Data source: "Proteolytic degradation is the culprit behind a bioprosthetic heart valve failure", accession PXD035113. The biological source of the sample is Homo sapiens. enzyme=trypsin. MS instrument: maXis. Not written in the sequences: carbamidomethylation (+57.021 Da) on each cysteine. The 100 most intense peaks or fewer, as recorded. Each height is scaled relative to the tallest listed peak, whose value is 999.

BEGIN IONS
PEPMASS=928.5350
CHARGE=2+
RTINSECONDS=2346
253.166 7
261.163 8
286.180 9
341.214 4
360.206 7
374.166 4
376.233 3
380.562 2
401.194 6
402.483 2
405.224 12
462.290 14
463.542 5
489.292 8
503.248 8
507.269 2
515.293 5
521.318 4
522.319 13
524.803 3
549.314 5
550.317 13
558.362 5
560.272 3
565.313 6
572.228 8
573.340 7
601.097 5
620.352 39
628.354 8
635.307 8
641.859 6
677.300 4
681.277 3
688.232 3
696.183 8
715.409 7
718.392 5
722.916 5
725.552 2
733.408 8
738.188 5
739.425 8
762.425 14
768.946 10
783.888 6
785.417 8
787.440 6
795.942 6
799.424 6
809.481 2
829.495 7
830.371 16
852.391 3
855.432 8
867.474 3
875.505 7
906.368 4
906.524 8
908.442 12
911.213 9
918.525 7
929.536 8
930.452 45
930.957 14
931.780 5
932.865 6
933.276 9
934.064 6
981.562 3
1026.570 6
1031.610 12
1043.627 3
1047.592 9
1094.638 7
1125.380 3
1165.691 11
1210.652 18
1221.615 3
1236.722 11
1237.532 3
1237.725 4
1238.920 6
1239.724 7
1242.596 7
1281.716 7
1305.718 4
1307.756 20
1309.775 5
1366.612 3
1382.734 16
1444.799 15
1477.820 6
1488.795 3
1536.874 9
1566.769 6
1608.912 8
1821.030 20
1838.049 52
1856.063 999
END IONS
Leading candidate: GLLGAHAAAITAYALTLTK
Conf.: probable, 90%
Also possible: none in contention
Modifications: none
Molecular formula: C85H142N22O24
Backbone bonds with an ion: 12 of 18
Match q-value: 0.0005
Precursor neutral mass: 1855.055 Da
Residues whose order the peaks leave open: G1-G4, T11-A12, T16-L17, T18-K19
Annotated peaks: 462.290 y4, 809.481 y7, 981.562 y9, 1094.638 y10, 1165.691 y11, 1236.722 y12, 1307.756 y13, 1444.799 y14, 722.916 y14++, 341.214 b4, 549.314 b6, 620.352 b7, 762.425 b9, 875.505 b10, 1047.592 b12, 1210.652 b13, 1281.716 b14, 1608.912 b17, 515.293 b12-H2O++, 1477.820 b16-H2O, 739.425 b16-H2O++, 795.942 b17-H2O++, 521.318 a6, 1856.063 p, 1237.725 y12 isotope